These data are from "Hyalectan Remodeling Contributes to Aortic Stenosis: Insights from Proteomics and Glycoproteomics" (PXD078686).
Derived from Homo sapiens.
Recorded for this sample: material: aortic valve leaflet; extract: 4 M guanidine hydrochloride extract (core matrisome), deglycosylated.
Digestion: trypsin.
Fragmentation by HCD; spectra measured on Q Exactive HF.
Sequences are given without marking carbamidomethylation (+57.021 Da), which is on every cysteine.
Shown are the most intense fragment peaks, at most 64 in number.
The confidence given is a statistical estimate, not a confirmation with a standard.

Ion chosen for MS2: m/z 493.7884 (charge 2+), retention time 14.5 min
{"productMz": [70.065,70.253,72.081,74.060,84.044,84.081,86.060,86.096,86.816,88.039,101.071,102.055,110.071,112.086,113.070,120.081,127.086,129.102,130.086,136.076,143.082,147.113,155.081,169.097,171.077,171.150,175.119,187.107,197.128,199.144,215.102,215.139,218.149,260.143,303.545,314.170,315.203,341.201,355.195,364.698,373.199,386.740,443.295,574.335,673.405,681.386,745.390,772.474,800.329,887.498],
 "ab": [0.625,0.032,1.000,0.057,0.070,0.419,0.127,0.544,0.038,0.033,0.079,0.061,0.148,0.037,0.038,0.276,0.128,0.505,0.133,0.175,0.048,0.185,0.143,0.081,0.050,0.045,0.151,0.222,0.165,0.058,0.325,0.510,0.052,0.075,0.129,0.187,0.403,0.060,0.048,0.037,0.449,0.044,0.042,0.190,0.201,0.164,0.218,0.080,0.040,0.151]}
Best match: VDVVMKPAK
P(correct): 0.99
Mods: none; Chemical formula: C44H79N11O12S; Calculated monoisotopic mass: 985.5630 Da; Precursor mass error: -0.8 ppm; Share of listed intensity explained: 56%; Protein's organism: Homo sapiens; Order not fixed by the main ion series: none
Explained peaks: 147.113 is y(1), 218.149 is y(2), 315.203 is y(3), 443.295 is y(4), 574.335 is y(5), 673.405 is y(6), 772.474 is y(7), 386.740 is y(7) 2+, 887.498 is y(8), 215.102 is b(2), 314.170 is b(3), 129.102 is y(1)-H2O, 130.086 is y(1)-NH3, 187.107 is a(2), 169.097 is PA internal, 171.150 is VV-CO internal, 199.144 is VV internal, 260.143 is MK internal, 70.065 is imm P, 72.081 is imm V, 84.081 is imm K-NH3, 88.039 is imm D